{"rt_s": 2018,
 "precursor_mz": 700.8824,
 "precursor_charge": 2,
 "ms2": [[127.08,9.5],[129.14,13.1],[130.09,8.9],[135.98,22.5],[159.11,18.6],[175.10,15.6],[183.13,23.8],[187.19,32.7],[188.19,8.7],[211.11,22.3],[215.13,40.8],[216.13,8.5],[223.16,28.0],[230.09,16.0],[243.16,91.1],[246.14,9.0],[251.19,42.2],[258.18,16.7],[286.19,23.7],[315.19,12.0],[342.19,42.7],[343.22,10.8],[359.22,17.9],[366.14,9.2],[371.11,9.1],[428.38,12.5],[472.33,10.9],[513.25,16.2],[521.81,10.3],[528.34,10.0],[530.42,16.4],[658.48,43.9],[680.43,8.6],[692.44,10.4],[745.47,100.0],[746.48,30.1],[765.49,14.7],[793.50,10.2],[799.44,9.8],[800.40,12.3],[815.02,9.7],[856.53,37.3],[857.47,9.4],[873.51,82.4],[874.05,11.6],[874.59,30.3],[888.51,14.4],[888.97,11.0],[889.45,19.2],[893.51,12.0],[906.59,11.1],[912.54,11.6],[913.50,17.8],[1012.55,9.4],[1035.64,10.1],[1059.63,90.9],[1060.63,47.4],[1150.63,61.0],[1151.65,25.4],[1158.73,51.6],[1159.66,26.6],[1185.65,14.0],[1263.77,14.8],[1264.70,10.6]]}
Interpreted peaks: {"y1": 175.10, "y2": 246.14, "y3": 359.22, "y4": 472.33, "y6": 658.48, "y7": 745.47, "y8": 873.51, "y9": 1059.63, "y9²⁺": 530.42, "y10": 1158.73, "b2": 243.16, "b3": 342.19, "b4": 528.34, "b7": 800.40, "y8-NH3": 856.53, "b8-NH3": 912.54, "a2": 215.13, "immonium W": 159.11, "y7 M+1": 746.48, "y8-NH3 M+1": 857.47, "y9 M+1": 1060.63, "y10 M+1": 1159.66}
Best match: IEVWQSGELLAR (almost certain)
Calculated monoisotopic mass: 1399.7460 Da
Precursor error: +3.1 ppm
Cleavages seen: 10 of 11
Protein: Peptidase (Nmar_1648, A9A1M9)
Position in protein: 87-98
Taxon: Nitrosopumilus maritimus
Measured neutral mass: 1399.750 Da
Stretches of unproven order: I1-E2

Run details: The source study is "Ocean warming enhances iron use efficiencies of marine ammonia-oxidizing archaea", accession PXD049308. Taxonomy: Nitrosopumilus maritimus SCM1. The study asks how growth temperature and iron availability interact to shape iron requirements and iron use efficiency in the marine ammonia-oxidizing archaeon Nitrosopumilus maritimus SCM1. Cultures were grown at 23, 27 and 32 °C under low-iron (250 nM) and high-iron (1.25 µM) conditions, and whole-cell proteomes were compared. Enzyme used for proteolysis: trypsin. The mass spectrometer was Orbitrap Fusion. Fragment tolerance: 0.5 m/z.